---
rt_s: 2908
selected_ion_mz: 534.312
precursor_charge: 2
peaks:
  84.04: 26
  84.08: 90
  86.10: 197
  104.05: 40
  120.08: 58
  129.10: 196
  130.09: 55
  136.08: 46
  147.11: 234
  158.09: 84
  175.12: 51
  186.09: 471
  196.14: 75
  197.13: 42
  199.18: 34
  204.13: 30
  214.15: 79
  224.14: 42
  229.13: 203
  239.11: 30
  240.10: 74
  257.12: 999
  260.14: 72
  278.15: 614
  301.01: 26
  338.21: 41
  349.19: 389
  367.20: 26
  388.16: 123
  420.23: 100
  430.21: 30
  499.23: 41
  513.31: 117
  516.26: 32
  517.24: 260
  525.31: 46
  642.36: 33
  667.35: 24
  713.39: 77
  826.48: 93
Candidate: QILAEPIQR - 99%
Modifications: none
Cleavages seen: 5 of 8
From protein: Mannose-1-phosphate guanylyltransferase (manC, D8DXB9)
Precursor neutral mass: 1066.609 Da
Interpreted peaks: 84.04 imm E-H2O | 86.10 imm L/I | 158.09 y1-NH3+ | 175.12 y1+ | 214.15 a2+ | 224.14 b2-H2O+ | 338.21 b3-NH3+ | 513.31 y4+ | 525.31 prec-H2O++ | 642.36 y5+ | 713.39 y6+ | 826.48 y7+

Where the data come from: The sample was obtained from Segatella baroniae B14. Experimental condition: strain: B14; material: cells; medium: M2-B. Cleavage enzyme: trypsin. MS2 spectra: HCD, acquired on Q Exactive HF.